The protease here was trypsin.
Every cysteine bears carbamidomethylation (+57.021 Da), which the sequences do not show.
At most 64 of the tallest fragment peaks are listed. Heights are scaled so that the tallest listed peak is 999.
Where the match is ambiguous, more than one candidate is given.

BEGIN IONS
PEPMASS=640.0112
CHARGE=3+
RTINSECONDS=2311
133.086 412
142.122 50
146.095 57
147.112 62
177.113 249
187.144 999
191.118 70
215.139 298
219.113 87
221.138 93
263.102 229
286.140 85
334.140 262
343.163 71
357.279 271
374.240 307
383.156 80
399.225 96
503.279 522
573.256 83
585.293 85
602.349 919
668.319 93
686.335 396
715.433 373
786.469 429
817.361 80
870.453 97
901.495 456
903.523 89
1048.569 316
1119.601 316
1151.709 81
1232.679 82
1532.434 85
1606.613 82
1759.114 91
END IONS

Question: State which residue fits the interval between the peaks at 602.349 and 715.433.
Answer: Here the gap is 113.084, a match for leucine or isoleucine (L/I) with its residue mass of 113.084.

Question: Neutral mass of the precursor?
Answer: The expression (m/z − 1.00728) × 3 evaluates to 1917.012 Da.

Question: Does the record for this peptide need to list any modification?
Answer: Reportable modification: yes; deamidation on N5.

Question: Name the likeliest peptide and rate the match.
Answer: TIADN(deam)GLLAFDALVENLK
Probability: 90%
Could also be: nothing close

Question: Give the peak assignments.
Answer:
m/z 147.112: y1
m/z 187.144: a2
m/z 191.118: int. AF-CO
m/z 215.139: b2
m/z 219.113: int. AF
m/z 263.102: int. FD
m/z 286.140: int. N(deam)GL
m/z 334.140: int. AFD
m/z 374.240: y3
m/z 399.225: int. N(deam)GLL
m/z 503.279: y4
m/z 573.256: b6
m/z 602.349: y5
m/z 668.319: b7-H2O
m/z 686.335: b7
m/z 715.433: y6
m/z 786.469: y7
m/z 870.453: b9
m/z 901.495: y8
m/z 1048.569: y9
m/z 1119.601: y10
m/z 1232.679: y11

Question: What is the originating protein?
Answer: Nickel-dependent hydrogenase large subunit (EGM89_00825, A0AB74KMF6, Helicobacter pylori), residues 440 to 457; number of other genes with the same peptide: 32.

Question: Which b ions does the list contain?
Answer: b2, b6, b7 and b9.

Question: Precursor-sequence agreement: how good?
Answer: The computed m/z is 640.0104; the error is therefore +1.2 ppm.

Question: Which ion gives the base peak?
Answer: Assignment for m/z 187.144: a2, i.e. the first 2 residues (TI), charge 1+, minus CO.